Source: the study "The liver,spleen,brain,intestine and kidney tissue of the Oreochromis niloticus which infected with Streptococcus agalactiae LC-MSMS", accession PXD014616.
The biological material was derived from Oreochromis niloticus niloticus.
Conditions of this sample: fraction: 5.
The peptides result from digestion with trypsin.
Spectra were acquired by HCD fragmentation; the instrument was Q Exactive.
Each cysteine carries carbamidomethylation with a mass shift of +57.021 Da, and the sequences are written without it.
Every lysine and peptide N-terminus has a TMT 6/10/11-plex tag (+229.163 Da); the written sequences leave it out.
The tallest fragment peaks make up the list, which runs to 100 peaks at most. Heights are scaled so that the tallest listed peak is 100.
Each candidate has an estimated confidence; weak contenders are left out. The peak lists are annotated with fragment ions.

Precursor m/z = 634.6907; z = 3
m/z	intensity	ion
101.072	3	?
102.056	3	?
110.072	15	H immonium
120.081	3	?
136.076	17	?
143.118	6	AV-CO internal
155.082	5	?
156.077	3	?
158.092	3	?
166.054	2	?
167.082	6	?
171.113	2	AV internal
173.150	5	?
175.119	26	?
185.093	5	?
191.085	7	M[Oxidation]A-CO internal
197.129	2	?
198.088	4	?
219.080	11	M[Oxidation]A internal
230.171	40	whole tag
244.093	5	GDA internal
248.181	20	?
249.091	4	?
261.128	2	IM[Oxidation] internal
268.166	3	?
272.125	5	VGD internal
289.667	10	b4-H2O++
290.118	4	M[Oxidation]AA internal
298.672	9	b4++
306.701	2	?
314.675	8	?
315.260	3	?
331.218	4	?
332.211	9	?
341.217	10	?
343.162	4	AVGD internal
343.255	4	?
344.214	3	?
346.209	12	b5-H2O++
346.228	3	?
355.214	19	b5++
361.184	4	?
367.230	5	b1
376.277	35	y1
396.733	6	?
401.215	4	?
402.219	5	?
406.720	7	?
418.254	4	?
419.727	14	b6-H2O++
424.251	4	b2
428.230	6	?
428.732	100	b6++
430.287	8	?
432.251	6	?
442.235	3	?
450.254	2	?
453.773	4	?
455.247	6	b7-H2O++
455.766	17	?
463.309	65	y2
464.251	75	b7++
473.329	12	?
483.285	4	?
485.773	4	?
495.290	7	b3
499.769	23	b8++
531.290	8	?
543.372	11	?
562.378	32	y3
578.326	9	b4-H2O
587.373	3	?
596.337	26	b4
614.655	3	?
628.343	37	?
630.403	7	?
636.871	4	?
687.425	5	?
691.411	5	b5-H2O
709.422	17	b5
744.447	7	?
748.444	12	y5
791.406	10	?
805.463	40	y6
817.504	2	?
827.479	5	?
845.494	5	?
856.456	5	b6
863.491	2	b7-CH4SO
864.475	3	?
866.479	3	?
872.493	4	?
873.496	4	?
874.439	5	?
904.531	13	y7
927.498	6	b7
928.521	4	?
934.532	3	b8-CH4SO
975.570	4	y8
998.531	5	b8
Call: HGATIM[Oxidation]AAVGDAVSK [very high, 99%]
PTMs: oxidation on M6 | Elemental formula: C76[13C]8H142N20[15N]2O25S | Monoisotopic mass: 1901.0446 Da | Cleavages seen: 13 of 14 | Species: Oreochromis niloticus | Precursor neutral mass: 1901.050 Da | Residues the ladder does not order: D11-A12